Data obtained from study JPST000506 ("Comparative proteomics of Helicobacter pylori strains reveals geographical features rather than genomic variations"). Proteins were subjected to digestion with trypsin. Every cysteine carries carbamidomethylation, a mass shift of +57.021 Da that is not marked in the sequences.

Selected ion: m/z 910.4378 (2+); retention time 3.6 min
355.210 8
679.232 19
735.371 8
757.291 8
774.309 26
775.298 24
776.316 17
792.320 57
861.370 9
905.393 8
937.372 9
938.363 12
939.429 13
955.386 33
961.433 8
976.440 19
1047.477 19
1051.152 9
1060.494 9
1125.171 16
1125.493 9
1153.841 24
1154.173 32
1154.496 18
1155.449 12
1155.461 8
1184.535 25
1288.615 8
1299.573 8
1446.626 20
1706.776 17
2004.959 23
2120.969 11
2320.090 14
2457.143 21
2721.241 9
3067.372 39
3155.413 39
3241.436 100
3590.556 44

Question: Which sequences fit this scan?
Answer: LFLFDHAAEEYEHAK
Assignment confidence: 0.99
Competing matches: none

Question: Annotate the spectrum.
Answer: 1184.535 [y10+] | 1446.626 [y12+] | 1047.477 [y9+] | 976.440 [y8+] | 1706.776 [y14+] | 355.210 [y3+] | 1299.573 [y11+] | 905.393 [y7+]

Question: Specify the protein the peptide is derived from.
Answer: Bacterial non-heme ferritin (ftnA, P52093, Helicobacter pylori), residues 41 to 55.

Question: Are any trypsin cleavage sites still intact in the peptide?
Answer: Missed cleavages: none.

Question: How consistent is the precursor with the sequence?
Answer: Theoretical m/z 910.4361; mass error +1.8 ppm.